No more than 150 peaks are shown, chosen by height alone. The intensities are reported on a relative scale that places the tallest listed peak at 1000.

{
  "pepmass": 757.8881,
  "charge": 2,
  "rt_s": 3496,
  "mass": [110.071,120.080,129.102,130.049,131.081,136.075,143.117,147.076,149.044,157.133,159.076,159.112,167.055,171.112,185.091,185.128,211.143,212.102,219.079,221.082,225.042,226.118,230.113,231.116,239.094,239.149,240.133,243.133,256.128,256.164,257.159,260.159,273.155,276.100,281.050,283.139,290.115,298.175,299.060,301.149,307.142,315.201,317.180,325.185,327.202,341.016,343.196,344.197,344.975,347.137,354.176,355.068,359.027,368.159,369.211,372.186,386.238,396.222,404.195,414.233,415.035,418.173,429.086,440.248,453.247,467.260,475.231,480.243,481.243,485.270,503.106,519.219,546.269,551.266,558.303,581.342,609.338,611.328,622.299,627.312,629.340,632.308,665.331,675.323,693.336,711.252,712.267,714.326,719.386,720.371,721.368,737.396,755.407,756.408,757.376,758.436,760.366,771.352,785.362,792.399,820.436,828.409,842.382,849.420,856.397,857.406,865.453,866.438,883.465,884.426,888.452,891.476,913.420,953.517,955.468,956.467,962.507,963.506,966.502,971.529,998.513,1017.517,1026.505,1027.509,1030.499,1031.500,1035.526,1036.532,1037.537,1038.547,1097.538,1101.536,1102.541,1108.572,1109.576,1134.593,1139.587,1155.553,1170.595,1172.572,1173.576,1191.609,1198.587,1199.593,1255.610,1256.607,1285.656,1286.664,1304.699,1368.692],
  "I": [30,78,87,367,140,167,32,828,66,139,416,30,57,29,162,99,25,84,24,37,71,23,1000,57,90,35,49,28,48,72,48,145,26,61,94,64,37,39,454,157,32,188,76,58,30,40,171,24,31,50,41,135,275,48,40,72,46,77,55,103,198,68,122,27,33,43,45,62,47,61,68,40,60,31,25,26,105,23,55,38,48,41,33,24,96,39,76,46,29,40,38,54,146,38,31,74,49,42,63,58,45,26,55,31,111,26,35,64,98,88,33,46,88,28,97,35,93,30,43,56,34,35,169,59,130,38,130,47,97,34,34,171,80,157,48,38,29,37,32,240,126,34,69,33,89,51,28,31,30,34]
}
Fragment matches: 120.08 = imm(F) | 130.05 = y1-NH3 | 131.08 = a2 | 136.08 = imm(Y) | 143.12 = internal-GL-CO | 147.08 = y1 | 157.13 = internal-AI-CO | 159.08 = b2 | 171.11 = internal-GL | 185.13 = internal-AI | 212.10 = b3-H2O | 219.08 = internal-AM(+15.99) | 230.11 = b3 | 231.12 = b3+i | 243.13 = y2-NH3 | 256.16 = internal-AAI | 257.16 = internal-QK | 260.16 = y2 | 276.10 = internal-M(+15.99)Q | 290.12 = internal-AAM(+15.99) | 315.20 = a4 | 317.18 = y3 | 325.19 = b4-H2O | 327.20 = internal-AAIA | 343.20 = b4 | 344.20 = b4+i | 347.14 = internal-AM(+15.99)Q | 368.16 = internal-FYG | 386.24 = a5 | 396.22 = b5-H2O | 404.20 = internal-M(+15.99)QK | 414.23 = b5 | 418.17 = internal-AAM(+15.99)Q | 467.26 = b6-H2O | 475.23 = internal-AM(+15.99)QK | 480.24 = y4 | 481.24 = internal-FYGL | 485.27 = b6 | 551.27 = y9^2 | 627.31 = y5 | 632.31 = b7 | 755.41 = y6 | 756.41 = y6+i | 760.37 = b8 | 866.44 = y7-NH3 | 883.47 = y7 | 888.45 = b9 | 966.50 = y8-CH4SO | 971.53 = b10-CH4SO | 1017.52 = b10-H2O | 1030.50 = y8 | 1031.50 = y8+i | 1035.53 = b10 | 1036.53 = b10+i | 1037.54 = y9-CH4SO | 1038.55 = y9-CH4SO+i | 1101.54 = y9 | 1102.54 = y9+i | 1108.57 = y10-CH4SO | 1109.58 = y10-CH4SO+i | 1134.59 = b11-CH4SO | 1155.55 = y10-NH3 | 1170.60 = a11 | 1172.57 = y10 | 1173.58 = y10+i | 1191.61 = b12-CH4SO | 1198.59 = b11 | 1199.59 = b11+i | 1255.61 = b12 | 1256.61 = b12+i | 1285.66 = y11 | 1286.66 = y11+i | 1304.70 = b13-CH4SO | 1368.69 = b13
Best hit: SAAIAAM(+15.99)QKFYGLQ [0.99]
Modified residues: oxidation on M7; Chemical formula: C68H107N17O20S; Mass error: +1.2 ppm; Explained intensity: 60%; Backbone bonds with an ion: 12 of 13; Protein match: Matrix metalloproteinase-14 (MMP14, P50281); Residues: 62-75; Neutral mass: 1513.762 Da; Stretches of unproven order: S1-A2

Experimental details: The sample is from Homo sapiens. The sample: material: tumor tissue; clinical group: clear cell renal cell carcinoma; extract: HLA class II peptides (Tü39 and L243 immunoprecipitation). Was there a digestion step? No, the peptides were measured without protease treatment. Setup: LTQ Orbitrap, HCD.